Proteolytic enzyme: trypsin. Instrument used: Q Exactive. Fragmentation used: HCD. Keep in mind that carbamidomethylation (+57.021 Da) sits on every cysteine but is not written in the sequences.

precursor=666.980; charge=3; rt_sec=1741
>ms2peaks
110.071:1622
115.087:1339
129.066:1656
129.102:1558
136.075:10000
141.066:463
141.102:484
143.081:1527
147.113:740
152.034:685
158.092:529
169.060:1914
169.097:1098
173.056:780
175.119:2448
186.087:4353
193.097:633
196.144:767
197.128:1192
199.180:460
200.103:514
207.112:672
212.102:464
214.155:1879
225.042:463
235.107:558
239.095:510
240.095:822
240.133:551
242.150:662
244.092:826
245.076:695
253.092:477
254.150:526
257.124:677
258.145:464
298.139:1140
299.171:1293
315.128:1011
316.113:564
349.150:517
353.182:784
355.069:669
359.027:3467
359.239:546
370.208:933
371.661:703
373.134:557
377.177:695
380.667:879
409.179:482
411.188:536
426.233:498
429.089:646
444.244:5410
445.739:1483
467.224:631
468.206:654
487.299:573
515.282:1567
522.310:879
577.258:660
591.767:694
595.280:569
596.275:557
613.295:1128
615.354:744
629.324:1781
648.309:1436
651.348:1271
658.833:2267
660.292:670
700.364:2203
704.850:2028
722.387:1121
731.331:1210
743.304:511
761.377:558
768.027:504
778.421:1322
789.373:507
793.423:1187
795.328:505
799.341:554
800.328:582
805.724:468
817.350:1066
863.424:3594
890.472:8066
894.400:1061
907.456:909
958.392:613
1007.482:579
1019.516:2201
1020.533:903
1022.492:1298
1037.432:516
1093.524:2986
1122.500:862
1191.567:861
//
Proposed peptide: QQLDQM[+15.9949]GYGVYANAPAEK (confidence 99%)
Explained intensity: 34% | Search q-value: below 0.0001 | Order not fixed by the main ion series: D4-Q5, M6-G7, P15-E17
Peak identities: 129.102 is y1-H2O, 136.075 is imm(Y), 147.113 is y1, 240.095 is b2-NH3, 240.133 is APA internal, 257.124 is b2, 258.145 is y5²⁺, 298.139 is PAE internal, 349.150 is YAN internal, 353.182 is b3-NH3, 370.208 is b3, 426.233 is y4-H2O, 444.244 is y4, 467.224 is b4-H2O, 468.206 is b4-NH3, 515.282 is y5, 595.280 is b5-H2O, 613.295 is b5, 629.324 is y6, 700.364 is y7, 743.304 is b6-NH3, 799.341 is b7-H2O, 800.328 is b7-NH3, 817.350 is b7, 863.424 is y8, 1019.516 is y10, 1037.432 is b9